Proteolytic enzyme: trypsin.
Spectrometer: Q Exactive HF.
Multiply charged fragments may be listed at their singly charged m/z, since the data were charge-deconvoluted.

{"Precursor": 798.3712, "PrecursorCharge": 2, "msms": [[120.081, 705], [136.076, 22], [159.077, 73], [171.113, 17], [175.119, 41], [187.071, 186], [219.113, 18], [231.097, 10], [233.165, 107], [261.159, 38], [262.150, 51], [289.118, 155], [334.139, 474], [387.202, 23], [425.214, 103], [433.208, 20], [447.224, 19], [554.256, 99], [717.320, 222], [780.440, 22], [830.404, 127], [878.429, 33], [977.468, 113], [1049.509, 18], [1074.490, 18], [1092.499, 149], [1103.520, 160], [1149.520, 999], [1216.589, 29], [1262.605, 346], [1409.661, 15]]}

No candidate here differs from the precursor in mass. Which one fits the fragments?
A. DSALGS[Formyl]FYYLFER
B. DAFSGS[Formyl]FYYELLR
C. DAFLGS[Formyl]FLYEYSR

C, namely DAFLGS[Formyl]FLYEYSR. Matched b and y ions stand at 1 for A, 5 for B and 14 for C.

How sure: highly likely, 90%
What each peak is: 120.081 imm(F) | 136.076 imm(Y) | 159.077 a2 | 171.113 internal-LG | 175.119 y1 | 187.071 b2 | 219.113 internal-AF | 233.165 internal-FL-CO | 261.159 internal-FL | 262.150 y2 | 334.139 b3 | 425.214 y3 | 433.208 internal-FLGS[Formyl] | 447.224 b4 | 554.256 y4 | 717.320 y5 | 830.404 y6 | 977.468 y7 | 1074.490 y8-H2O | 1092.499 y8 | 1149.520 y9 | 1262.605 y10 | 1409.661 y11